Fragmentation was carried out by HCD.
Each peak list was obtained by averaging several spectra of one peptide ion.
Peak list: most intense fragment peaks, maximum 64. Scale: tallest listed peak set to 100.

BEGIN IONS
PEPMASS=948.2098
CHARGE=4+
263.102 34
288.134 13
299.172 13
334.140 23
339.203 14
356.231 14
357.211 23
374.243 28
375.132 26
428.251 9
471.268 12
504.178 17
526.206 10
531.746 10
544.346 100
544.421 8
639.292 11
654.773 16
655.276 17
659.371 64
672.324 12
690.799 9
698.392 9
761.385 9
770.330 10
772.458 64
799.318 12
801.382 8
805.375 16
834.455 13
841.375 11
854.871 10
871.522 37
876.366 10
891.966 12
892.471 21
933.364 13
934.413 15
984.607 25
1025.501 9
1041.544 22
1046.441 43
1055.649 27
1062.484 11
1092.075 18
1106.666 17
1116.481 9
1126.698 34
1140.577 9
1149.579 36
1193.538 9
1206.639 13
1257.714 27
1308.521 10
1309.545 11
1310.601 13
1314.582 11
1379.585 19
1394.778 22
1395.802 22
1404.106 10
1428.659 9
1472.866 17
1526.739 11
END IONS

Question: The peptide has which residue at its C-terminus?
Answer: The residue is lysine (K).

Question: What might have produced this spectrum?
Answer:
  DMQEDKEGLFDALDTWLDC[Carbamidomethyl]LHMAALVLDGIQVK, probability 99%

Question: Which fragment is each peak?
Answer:
y3 374.243
y5 544.346
y6 659.371
y7 772.458
y8 871.522
y9 984.607
y10 1055.649
y11 1126.698
y12 1257.714
y13 1394.778
y15(2+) 834.455
y16(2+) 891.966
y18(2+) 1041.544
y19(2+) 1092.075
y20(2+) 1149.579
b3 375.132
b4 504.178
b8 933.364
b9 1046.441
b10 1193.538
b11 1308.521
b11(2+) 654.773
b12 1379.585
b15(2+) 854.871
y3-H2O 356.231
y3-NH3 357.211
y20-H2O(2+) 1140.577
internal FD 263.102
internal TW 288.134
internal GIQ 299.172
internal FDA 334.140
internal KEGL 428.251
internal DC[Carbamidomethyl]LH 526.206
b11(2+) isotope 655.276
y16(2+) isotope 892.471
b11 isotope 1309.545
y13 isotope 1395.802